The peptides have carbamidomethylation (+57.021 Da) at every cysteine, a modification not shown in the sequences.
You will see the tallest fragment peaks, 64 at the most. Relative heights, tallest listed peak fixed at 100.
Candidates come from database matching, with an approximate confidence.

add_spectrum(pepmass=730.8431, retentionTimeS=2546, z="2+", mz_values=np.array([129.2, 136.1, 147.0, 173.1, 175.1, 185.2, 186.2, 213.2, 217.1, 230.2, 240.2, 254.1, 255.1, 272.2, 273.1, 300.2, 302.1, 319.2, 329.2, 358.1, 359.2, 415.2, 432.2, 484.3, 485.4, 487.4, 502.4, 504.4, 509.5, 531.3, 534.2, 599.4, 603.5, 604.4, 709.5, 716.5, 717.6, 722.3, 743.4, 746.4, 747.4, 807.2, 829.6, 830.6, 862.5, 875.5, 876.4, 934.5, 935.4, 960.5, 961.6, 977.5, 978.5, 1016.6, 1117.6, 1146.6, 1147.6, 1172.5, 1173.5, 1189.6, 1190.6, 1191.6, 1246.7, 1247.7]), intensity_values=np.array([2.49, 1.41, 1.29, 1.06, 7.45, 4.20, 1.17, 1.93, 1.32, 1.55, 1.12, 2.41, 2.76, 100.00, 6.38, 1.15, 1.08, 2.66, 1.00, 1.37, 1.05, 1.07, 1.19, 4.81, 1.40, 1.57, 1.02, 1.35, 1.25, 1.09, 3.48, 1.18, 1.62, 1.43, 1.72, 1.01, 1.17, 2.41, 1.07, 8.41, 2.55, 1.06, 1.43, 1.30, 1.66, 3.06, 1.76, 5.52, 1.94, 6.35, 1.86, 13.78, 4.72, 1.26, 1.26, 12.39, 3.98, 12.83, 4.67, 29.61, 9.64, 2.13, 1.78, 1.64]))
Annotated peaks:
y1+	175.1
y2+	272.2
y4+	484.3
b6+	747.4
b8+	977.5
b10+	1189.6
y2-H2O+	254.1
y2-NH3+	255.1
b8-NH3+	960.5
b10-NH3+	1172.5
a1+	129.2
y4+ M+1	485.4
b8-NH3+ M+1	961.6
b8+ M+1	978.5
b10-NH3+ M+1	1173.5
b10+ M+1	1190.6
Top candidate: [Carbamyl]-LTADFRDDPDPR (moderate)
Observed mass: 1459.672 Da

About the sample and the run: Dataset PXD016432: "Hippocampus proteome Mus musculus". This one is from Mus musculus. Protein cleavage by trypsin. The mass spectrometer used was Orbitrap Fusion ETD, with HCD as the fragmentation method. Fragment m/z values are accurate only to about 0.5.